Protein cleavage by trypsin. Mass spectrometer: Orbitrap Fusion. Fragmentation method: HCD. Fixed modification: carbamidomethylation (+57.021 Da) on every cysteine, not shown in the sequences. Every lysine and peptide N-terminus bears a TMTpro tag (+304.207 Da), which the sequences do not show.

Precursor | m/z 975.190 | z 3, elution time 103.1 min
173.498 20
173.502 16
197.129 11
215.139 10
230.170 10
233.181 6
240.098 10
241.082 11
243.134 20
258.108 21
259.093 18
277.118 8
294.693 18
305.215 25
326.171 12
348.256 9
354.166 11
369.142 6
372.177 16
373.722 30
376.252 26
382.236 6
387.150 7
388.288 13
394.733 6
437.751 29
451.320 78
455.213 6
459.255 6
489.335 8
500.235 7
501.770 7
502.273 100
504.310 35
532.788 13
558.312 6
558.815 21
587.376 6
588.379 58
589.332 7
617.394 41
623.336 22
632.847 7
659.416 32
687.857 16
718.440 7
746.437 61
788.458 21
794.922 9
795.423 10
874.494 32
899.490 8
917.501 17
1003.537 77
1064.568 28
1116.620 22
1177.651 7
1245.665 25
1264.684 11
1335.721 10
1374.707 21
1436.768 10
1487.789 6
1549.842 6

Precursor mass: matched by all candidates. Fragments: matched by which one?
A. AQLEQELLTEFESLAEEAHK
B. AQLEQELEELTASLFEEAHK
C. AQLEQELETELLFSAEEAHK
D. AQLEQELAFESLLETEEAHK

Option B, AQLEQELEELTASLFEEAHK.

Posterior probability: 0.99
Peak labels: 197.129 int LT-H2O, 215.139 int LT, 240.098 int EQ-H2O, 241.082 int EE-H2O, 243.134 int LE, 258.108 int EQ, 259.093 int EE, 277.118 int FE, 294.693 y2++, 305.215 whole tag, 348.256 a1+, 354.166 int ELE-H2O, 369.142 int EQE-H2O, 372.177 int ELE, 376.252 b1+, 387.150 int EQE, 394.733 y4++, 451.320 y1+, 459.255 y5++, 500.235 int LEQE, 504.310 b2+, 532.788 y6++, 588.379 y2+, 589.332 y7++, 617.394 b3+, 632.847 y8++, 659.416 y3+, 718.440 a4+, 746.437 b4+, 788.458 y4+, 874.494 b5+, 899.490 y5-H2O+, 917.501 y5+, 1003.537 b6+, 1064.568 y6+, 1116.620 b7+, 1177.651 y7+, 1245.665 b8+, 1264.684 y8+, 1335.721 y9+, 1374.707 b9+, 1436.768 y10+, 1487.789 b10+, 1549.842 y11+